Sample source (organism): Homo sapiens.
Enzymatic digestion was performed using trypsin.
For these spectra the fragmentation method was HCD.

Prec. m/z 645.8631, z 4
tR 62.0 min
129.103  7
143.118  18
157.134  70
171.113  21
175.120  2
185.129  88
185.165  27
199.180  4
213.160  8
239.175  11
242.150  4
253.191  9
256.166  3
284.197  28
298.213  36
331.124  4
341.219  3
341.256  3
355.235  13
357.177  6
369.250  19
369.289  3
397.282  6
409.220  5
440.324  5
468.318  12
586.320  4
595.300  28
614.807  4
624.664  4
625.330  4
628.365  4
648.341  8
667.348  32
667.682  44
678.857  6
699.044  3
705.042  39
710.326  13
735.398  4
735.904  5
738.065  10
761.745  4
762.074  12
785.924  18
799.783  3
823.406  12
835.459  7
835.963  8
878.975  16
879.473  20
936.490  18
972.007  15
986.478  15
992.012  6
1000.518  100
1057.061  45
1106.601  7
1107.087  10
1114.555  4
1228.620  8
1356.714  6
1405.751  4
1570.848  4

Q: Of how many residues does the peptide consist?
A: A total of 23 residues.

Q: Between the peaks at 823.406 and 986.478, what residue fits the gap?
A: Observed 163.072, residue mass 163.063, matched to tyrosine (Y).

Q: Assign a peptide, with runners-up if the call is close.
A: ALLAVIGADSVTLKNKYLDWAYR (prob. 99%)

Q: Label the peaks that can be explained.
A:
  1000.518 y17²⁺
  185.129 b2
  157.134 a2
  1057.061 y18²⁺
  667.682 y17³⁺ isotope
  705.042 y18³⁺
  298.213 b3
  667.348 y17³⁺
  595.300 y4
  284.197 int. LAV
  185.165 int. VI-CO
  171.113 int. AV
  879.473 y14²⁺ isotope
  369.250 b4
  936.490 y15²⁺
  785.924 y12²⁺
  143.118 int. AV-CO
  878.975 y14²⁺
  986.478 y7
  972.007 y16²⁺
  710.326 y5
  823.406 y6
  468.318 b5
  762.074 y20³⁺ isotope
  738.065 y19³⁺
  835.963 y13²⁺ isotope
  213.160 int. VI
  1228.620 y9
  648.341 y16³⁺
  835.459 y13²⁺
  1106.601 y19²⁺
  357.177 int. IGAD
  397.282 int. LLAV
  1356.714 y10
  992.012 y17-NH3²⁺
  678.857 y10²⁺
  409.220 y3
  735.904 y11²⁺ isotope
  440.324 a5
  242.150 int. IGA
  761.745 y20³⁺
  735.398 y11²⁺
  586.320 y14³⁺
  624.664 y15³⁺
  331.124 int. GADS
  1570.848 y12
  614.807 y9²⁺
  341.219 int. AVIG
  341.256 a4
  175.120 y1